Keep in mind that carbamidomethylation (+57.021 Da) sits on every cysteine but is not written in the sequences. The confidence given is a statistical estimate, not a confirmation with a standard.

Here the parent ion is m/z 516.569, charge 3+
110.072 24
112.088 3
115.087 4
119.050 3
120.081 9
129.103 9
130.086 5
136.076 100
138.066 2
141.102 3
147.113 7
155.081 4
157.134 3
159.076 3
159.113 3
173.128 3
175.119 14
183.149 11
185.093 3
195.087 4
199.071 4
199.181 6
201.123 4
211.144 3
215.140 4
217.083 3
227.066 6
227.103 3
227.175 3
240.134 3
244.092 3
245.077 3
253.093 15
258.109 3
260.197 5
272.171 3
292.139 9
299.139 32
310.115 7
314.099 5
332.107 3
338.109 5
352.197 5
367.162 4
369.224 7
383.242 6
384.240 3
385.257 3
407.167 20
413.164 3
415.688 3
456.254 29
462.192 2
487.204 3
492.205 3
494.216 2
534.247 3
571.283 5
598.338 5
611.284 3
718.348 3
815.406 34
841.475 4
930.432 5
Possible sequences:
- YYPGHDPFDSPPR (high)
Formula: C72H94N18O21
Theoretical neutral mass: 1546.6841 Da
Bond coverage: 10 of 12
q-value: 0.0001
Protein: MARVEL domain-containing protein (CELE_F17H10.2, Q19531)
Protein positions: 14-26
Observed mass: 1546.685 Da
Stretches of unproven order: P3-G4
Interpreted peaks: 110.072 imm. H; 112.088 imm. R-NH3; 120.081 imm. F; 136.076 imm. Y; 155.081 PG internal; 175.119 y1+; 185.093 SP internal; 195.087 GH internal; 253.093 HD internal; 272.171 y2+; 292.139 PGH internal; 299.139 a2+; 310.115 GHD internal; 352.197 y3-NH3+; 369.224 y3+; 407.167 PGHD internal; 456.254 y4+; 534.247 y9++; 571.283 y5+; 611.284 y11++; 718.348 y6+; 815.406 y7+; 930.432 y8+

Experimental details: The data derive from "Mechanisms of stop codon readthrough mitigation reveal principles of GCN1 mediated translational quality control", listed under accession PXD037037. Species in the dataset: Caenorhabditis elegans and Homo sapiens. Protease used: trypsin. Instrument and fragmentation method: Q Exactive HF, HCD.